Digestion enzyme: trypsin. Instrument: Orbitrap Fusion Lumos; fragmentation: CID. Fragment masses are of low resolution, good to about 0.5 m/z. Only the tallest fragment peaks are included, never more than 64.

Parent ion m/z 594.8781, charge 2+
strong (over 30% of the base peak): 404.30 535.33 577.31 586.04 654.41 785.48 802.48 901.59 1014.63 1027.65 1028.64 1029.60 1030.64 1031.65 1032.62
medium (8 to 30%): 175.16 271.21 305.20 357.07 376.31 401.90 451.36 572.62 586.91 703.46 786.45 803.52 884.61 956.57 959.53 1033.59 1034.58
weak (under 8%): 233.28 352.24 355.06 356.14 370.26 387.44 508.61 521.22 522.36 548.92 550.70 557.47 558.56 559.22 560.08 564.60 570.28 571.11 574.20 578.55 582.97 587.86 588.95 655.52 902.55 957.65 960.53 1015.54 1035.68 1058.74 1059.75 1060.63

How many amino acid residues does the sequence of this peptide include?
The peptide has 8 residues.

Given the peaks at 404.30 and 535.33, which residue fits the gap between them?
Measured gap 131.03 versus residue mass 131.04: a match to methionine (M).

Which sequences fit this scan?
[+304.2071]-VMPAVVIR (confidence 0.99)

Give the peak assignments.
ion	m/z
y1	175.16
y2-NH3	271.21
y3-NH3	370.26
a1	376.31
b1	404.30
b2	535.33
y5	557.47
parent-H2O++	586.04
y6	654.41
y6 isotope	655.52
b4	703.46
y7	785.48
y7 isotope	786.45
b5	802.48
b5 isotope	803.52
b6	901.59
b6 isotope	902.55
b7	1014.63
b7 isotope	1015.54